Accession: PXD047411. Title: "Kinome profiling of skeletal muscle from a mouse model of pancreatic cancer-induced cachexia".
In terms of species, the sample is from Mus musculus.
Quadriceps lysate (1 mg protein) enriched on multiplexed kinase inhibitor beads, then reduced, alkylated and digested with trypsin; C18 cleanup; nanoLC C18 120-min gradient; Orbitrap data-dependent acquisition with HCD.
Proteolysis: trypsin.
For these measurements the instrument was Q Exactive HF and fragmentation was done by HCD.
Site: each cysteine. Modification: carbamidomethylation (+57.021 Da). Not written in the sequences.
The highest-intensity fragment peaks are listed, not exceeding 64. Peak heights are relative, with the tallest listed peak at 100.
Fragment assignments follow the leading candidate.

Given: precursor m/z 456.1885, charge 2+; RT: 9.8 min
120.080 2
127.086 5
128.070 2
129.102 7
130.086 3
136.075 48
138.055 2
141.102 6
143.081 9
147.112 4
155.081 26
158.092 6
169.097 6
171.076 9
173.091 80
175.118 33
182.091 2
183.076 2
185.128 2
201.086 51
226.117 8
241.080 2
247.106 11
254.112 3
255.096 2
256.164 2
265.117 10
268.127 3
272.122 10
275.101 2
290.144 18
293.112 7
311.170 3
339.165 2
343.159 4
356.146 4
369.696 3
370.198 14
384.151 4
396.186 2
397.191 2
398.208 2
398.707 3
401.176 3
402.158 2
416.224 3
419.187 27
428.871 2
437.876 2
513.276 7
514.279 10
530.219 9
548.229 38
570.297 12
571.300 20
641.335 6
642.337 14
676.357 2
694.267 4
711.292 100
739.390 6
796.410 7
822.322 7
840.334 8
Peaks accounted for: 175.12 is y1+ +R, 290.14 is y2+ +D, 419.19 is y3+ +E, 548.23 is y4+ +E, 711.29 is y5+ +Y, 356.15 is y5++, 840.33 is y6+ +E, 201.09 is b2+ +AE, 158.09 is y1-NH3+, 401.18 is y3-H2O+, 402.16 is y3-NH3+, 530.22 is y4-H2O+, 694.27 is y5-NH3+, 822.32 is y6-H2O+, 183.08 is b2-H2O+, 173.09 is a2+, 265.12 is int EY-CO, 275.10 is int EY-H2O, 293.11 is int EY, 136.08 is imm. Y
Possible sequences:
- AEYEEDR: 0.99
Molecular formula: C37H54N10O17; Calculated mass: 910.3668 Da; Precursor mass error: -4.8 ppm; Share of listed intensity explained: 65%; Backbone bonds with an ion: 6 of 6; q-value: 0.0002; Protein's organism: Mus musculus; Neutral mass: 910.362 Da; Order taken from the database: none